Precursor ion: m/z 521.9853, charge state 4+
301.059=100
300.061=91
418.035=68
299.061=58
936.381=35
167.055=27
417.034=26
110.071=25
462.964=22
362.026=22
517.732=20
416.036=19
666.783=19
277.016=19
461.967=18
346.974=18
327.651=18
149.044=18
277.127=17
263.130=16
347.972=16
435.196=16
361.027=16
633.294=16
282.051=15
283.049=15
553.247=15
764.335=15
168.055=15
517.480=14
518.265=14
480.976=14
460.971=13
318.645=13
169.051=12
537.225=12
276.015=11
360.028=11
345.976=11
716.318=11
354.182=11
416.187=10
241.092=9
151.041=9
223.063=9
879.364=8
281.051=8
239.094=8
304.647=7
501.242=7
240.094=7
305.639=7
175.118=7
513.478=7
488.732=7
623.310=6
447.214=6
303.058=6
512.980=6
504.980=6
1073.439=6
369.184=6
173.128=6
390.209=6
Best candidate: (+57.02)-SRDHTVSATHGDMDQNTR
Confidence: low, 60%
Alternative assignments: SRDH(+57.02)TVSATHGDMDQNTR (very low, 5%)
Positional isomers that this scan does not fully resolve.
Neutral mass: 2083.912 Da
Annotation under the best match:
301.059=100 ?
300.061=91 ?
418.035=68 ?
299.061=58 ?
936.381=35 y8
167.055=27 ?
417.034=26 ?
110.071=25 immonium H
462.964=22 ?
362.026=22 ?
517.732=20 p-NH3^4+
416.036=19 ?
666.783=19 y12^2+
277.016=19 ?
461.967=18 ?
346.974=18 ?
327.651=18 b5^2+
149.044=18 ?
277.127=17 b4^2+
263.130=16 ?
347.972=16 ?
435.196=16 ?
361.027=16 ?
633.294=16 y5
282.051=15 ?
283.049=15 ?
553.247=15 b4
764.335=15 y6
168.055=15 ?
517.480=14 p-H2O^4+
518.265=14 y4
480.976=14 ?
460.971=13 ?
318.645=13 b5-H2O^2+
169.051=12 ?
537.225=12 y9^2+
276.015=11 ?
360.028=11 ?
345.976=11 ?
716.318=11 y13^2+
354.182=11 ?
416.187=10 b3
241.092=9 ?
151.041=9 ?
223.063=9 ?
879.364=8 y7
281.051=8 ?
239.094=8 ?
304.647=7 ?
501.242=7 y4-NH3
240.094=7 ?
305.639=7 ?
175.118=7 y1
513.478=7 ?
488.732=7 ?
623.310=6 ?
447.214=6 b8-H2O^2+
303.058=6 ?
512.980=6 ?
504.980=6 ?
1073.439=6 y9
369.184=6 ?
173.128=6 ?
390.209=6 y3

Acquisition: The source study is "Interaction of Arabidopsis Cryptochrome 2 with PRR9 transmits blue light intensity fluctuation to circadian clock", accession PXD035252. The sample originates from Arabidopsis thaliana. Experimental condition: genotype: PRR9:PRR9-GFP transgenic; material: seedlings; treatment: blue light 40 µmol m-2 s-1; time: 5 h blue light from ZT0 (ZT5); medium: MS medium with 3% sucrose; extract: GFP-Trap immunoprecipitation of PRR9-GFP, on-bead trypsin digest. Enzyme used for proteolysis: trypsin. For these measurements the instrument was Orbitrap Fusion Lumos and fragmentation was done by HCD.